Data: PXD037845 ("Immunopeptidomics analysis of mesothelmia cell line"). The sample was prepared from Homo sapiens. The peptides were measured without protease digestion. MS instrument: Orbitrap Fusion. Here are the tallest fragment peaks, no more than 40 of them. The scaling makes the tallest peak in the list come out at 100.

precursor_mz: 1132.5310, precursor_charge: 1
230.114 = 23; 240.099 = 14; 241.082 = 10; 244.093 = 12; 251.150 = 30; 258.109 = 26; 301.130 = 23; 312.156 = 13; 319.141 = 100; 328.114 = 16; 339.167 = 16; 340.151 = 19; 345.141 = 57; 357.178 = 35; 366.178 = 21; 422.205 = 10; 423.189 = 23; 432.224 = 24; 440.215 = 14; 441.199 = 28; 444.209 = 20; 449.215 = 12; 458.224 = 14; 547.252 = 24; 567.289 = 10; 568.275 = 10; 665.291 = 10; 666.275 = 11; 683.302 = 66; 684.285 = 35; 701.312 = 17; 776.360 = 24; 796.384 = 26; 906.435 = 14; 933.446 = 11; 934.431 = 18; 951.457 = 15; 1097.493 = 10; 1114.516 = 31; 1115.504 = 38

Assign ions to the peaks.
- 319.14: y2 +HY
- 432.22: y3 +L
- 547.25: y4 +D
- 776.36: y6 +TQ
- 258.11: b2 +QE
- 357.18: b3 +V
- 458.22: b4 +T
- 701.31: b6 +QD
- 951.46: b8 +LH
- 301.13: y2-H2O
- 440.22: b4-H2O
- 441.20: b4-NH3
- 568.28: b5-H2O
- 683.30: b6-H2O
- 684.29: b6-NH3
- 796.38: b7-H2O
- 933.45: b8-H2O
- 934.43: b8-NH3
- 230.11: a2
- 1114.52: p-H2O
- 1115.50: p-NH3
- 244.09: QD internal
- 251.15: LH internal
- 345.14: TQD internal
- 366.18: DLH internal
- 444.21: VTQD internal

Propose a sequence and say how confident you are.
QEVTQDLHY (prob. 99%)

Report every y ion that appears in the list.
y2, y3, y4 and y6.

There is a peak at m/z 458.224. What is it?
The identity of the m/z 458.224 peak is b4: the first 4 residues (QEVT), charge 1+.